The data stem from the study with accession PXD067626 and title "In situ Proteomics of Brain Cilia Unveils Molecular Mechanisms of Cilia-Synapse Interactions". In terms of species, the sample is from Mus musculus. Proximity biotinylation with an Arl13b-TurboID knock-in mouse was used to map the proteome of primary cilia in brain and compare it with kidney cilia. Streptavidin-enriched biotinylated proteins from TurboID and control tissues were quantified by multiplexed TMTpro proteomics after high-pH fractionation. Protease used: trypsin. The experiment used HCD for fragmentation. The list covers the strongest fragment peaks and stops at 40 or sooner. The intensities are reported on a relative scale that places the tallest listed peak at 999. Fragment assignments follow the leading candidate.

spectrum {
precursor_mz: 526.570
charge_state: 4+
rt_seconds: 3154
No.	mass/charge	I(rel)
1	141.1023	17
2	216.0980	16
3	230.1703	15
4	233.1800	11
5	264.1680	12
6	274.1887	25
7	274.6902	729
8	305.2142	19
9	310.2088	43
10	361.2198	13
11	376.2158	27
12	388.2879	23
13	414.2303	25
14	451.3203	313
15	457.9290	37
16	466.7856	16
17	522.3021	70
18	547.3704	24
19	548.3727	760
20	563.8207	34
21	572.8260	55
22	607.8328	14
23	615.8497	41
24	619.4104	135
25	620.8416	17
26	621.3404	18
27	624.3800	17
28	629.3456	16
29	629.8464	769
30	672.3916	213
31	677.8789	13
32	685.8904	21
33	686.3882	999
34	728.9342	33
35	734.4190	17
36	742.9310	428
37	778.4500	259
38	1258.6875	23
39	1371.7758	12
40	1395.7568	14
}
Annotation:
686.3882 → b9++
629.8464 → b8++
548.3727 → y2
274.6902 → y2++
742.9310 → b10++
451.3203 → y1
778.4500 → b11++
619.4104 → y3
522.3021 → b6++
572.8260 → b7++
310.2088 → y3++
563.8207 → b7-H2O++
1258.6875 → b8
305.2142 → intact tag
621.3404 → b8-NH3++
624.3800 → b2
620.8416 → b8-H2O++
734.4190 → b10-NH3++
216.0980 → int(TN)
677.8789 → b9-NH3++
361.2198 → b3++
1371.7758 → b9
Proposed peptides:
* (tmtpro)-YRPPPQTNLLAPK(tmtpro) | confident
Calculated mass: 2102.2497 Da; Intensity explained: 89%; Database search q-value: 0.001; From protein: Protein-tyrosine kinase 2-beta (Ptk2b, Q9QVP9); Protein positions: 722-734